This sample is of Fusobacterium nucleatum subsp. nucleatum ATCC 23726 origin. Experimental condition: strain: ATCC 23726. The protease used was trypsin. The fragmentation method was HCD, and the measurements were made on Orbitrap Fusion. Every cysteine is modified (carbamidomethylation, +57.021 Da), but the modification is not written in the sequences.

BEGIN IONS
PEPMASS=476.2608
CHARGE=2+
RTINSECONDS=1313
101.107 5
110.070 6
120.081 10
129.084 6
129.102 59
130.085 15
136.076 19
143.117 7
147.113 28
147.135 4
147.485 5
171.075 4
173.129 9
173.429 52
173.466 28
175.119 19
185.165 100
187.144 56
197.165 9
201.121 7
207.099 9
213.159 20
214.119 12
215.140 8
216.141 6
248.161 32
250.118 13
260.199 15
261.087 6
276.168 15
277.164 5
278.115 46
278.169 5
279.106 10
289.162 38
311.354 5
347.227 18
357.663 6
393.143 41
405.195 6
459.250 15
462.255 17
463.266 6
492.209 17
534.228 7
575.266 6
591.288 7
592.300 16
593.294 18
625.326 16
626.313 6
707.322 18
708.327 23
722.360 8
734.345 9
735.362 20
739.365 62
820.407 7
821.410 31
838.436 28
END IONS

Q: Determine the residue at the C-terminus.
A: Lysine (K).

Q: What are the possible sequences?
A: {"IVNYDVTK": "99%"}

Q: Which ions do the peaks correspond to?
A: {"185.165": "a2+", "739.365": "y6+", "129.102": "y1-H2O+", "393.143": "internal-NYD", "248.161": "y2+", "821.410": "y7-NH3+", "838.436": "y7+", "147.113": "y1+", "213.159": "b2+", "136.076": "imm(Y)", "347.227": "y3+", "462.255": "y4+", "492.209": "internal-VNYD", "625.326": "y5+", "130.085": "y1-NH3+", "820.407": "y7-H2O+", "101.107": "imm(K)"}

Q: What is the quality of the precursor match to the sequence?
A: The deviation from the calculated m/z of 476.2609 is -0.3 ppm.

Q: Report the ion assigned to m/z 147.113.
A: The annotation at m/z 147.113 is y1+, which stands for the last residue (K), charge 1+.

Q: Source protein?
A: MORN repeat protein (HMPREF0397_1313, D5RDM8), residues 44 to 51.

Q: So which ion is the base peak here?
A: m/z 185.165 is due to a2+, that is, the first 2 residues (IV), charge 1+, minus CO.